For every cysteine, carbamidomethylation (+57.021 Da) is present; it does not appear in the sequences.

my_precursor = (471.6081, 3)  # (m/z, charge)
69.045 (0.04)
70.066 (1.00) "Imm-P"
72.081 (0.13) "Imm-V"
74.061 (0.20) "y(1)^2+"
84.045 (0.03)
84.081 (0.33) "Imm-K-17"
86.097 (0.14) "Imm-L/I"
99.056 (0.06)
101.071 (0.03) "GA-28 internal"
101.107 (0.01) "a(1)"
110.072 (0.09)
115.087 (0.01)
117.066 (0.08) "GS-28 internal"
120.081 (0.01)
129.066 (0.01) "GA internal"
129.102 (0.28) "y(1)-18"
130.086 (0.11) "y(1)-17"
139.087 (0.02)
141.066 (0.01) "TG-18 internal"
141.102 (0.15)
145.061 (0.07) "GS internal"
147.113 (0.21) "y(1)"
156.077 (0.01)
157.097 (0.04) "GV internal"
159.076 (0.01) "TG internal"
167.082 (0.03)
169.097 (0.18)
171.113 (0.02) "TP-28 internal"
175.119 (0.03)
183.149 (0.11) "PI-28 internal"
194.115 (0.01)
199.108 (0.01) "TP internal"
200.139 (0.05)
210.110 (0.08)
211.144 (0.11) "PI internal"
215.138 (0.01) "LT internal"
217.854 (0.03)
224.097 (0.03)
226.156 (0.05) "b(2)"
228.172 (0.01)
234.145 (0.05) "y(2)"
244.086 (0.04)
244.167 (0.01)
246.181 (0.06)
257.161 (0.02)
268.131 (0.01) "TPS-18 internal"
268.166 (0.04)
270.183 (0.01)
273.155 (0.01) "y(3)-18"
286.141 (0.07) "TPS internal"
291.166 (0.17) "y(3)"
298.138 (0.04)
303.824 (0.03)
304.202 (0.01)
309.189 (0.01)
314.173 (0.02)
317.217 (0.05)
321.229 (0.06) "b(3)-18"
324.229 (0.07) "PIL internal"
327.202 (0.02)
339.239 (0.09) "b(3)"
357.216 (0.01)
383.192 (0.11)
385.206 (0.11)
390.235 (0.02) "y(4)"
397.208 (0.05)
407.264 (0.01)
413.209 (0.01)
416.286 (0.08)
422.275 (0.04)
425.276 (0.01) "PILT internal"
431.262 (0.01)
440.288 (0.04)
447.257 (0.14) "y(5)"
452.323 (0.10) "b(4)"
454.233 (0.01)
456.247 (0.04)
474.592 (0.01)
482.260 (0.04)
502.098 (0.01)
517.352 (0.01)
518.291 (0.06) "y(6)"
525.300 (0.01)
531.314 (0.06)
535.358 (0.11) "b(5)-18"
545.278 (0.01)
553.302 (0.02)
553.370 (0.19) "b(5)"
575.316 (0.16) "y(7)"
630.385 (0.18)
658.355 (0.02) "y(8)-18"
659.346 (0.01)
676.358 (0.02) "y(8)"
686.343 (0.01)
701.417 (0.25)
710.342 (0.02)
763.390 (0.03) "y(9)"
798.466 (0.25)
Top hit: KPILTPSTGAGVGSK [almost certain, 99%]
Elemental formula: C62H109N17O20
Calculated monoisotopic mass: 1411.8035 Da
Precursor mass error: -0.7 ppm
Explained intensity: 62%
Bonds covered: 13 of 14
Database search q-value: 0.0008
Species: Mus musculus
Termini: one end was not made by the enzyme

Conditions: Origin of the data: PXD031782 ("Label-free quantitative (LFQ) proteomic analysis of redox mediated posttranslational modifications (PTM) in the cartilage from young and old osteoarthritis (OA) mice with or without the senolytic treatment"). This one is from Mus musculus. Experimental condition: strain: C57BL/6; material: knee joint cartilage; health: osteoarthritis (anterior cruciate ligament transection). The digestion used trypsin. Instrument: Q Exactive HF.